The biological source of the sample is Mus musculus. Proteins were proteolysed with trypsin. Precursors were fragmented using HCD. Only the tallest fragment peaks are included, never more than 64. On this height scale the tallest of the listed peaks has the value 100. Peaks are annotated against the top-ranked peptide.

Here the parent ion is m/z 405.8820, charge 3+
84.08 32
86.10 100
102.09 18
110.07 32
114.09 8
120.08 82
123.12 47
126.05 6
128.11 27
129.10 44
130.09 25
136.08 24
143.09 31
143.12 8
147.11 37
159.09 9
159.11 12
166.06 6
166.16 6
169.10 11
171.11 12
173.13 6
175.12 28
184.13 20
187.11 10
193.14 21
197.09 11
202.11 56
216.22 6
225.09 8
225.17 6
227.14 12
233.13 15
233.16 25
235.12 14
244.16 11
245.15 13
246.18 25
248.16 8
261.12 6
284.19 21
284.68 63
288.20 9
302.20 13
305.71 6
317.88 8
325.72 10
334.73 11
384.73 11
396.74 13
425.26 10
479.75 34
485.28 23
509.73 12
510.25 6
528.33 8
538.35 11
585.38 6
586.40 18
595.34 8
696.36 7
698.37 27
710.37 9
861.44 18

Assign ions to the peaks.
  175.12 y1 +R
  288.20 y2 +L
  425.26 y3 +H
  538.35 y4 +L
  698.37 y5 +C(cam)
  861.44 y6 +Y
  479.75 y7++ +P
  171.11 b2 +IG
  143.12 a2
  86.10 imm(L/I)
  110.07 imm(H)
  136.08 imm(Y)

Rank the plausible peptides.
1. IGSPYC(cam)LHLR (99%)

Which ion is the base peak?
m/z 86.10 is due to imm(L/I), that is, the immonium ion of leucine or isoleucine.